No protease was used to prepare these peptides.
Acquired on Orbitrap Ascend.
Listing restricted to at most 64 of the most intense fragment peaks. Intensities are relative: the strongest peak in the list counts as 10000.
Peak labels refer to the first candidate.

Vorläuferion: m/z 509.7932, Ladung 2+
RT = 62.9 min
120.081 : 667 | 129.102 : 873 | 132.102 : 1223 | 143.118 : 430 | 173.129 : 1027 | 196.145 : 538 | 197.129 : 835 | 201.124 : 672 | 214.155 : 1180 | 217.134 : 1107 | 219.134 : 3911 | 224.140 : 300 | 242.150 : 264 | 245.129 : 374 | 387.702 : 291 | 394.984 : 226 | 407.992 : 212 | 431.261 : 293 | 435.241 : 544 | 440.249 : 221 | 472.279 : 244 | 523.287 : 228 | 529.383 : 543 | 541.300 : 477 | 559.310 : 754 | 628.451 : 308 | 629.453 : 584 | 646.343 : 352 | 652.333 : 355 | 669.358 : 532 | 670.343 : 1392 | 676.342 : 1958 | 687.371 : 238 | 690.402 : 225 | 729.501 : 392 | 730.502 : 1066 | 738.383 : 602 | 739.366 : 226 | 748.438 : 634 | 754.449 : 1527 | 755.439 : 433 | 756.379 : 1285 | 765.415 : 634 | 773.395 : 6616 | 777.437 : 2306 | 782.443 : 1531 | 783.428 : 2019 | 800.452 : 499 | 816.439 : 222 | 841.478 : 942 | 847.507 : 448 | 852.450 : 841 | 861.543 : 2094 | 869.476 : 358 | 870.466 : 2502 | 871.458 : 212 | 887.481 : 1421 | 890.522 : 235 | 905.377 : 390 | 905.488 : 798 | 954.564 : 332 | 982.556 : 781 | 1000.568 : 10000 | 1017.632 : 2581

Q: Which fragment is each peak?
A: y1 (132.102) | y2-H2O (201.124) | a2 (214.155) | y2 (219.134) | b2-H2O (224.140) | b2 (242.150) | b8-H2O 2+ (435.241) | b4-NH3 (440.249) | internal-KTEI (472.279) | b5-NH3 (541.300) | b6-H2O (669.358) | b6-NH3 (670.343) | b6 (687.371) | y6 (690.402) | y7 (777.437) | b7-H2O (782.443) | b7-NH3 (783.428) | b7 (800.452) | b8-H2O (869.476) | b8-NH3 (870.466) | b8 (887.481) | y8 (890.522)

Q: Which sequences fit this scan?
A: QLSKTEISL, high